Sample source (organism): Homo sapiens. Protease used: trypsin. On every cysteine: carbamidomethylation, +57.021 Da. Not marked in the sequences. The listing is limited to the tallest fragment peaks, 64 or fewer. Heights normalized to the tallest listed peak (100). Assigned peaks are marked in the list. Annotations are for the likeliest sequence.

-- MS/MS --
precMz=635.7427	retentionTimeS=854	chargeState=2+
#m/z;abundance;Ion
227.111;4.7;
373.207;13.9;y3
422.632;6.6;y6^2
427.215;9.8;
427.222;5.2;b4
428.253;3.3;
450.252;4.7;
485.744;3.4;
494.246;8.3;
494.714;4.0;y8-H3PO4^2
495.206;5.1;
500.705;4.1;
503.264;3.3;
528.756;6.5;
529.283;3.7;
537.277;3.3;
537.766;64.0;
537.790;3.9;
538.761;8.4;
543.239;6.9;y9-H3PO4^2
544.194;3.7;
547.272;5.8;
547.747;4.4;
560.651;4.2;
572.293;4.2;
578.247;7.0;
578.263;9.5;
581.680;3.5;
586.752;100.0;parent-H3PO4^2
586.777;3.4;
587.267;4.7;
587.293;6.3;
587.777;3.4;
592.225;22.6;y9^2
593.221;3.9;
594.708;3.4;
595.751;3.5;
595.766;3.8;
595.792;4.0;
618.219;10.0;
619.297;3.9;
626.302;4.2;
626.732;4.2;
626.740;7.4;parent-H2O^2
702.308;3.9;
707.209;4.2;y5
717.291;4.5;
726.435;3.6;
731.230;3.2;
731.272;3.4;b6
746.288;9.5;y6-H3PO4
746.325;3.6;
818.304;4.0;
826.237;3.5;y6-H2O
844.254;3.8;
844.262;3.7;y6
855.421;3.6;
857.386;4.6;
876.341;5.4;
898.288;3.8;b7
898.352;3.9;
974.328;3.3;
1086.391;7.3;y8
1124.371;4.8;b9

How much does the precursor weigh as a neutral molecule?
Neutral mass: 1269.471 Da; formula: (m/z − 1.00728) × 2.

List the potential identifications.
SPLEHS(+79.97)S(+79.97)PEK
P(correct): 0.99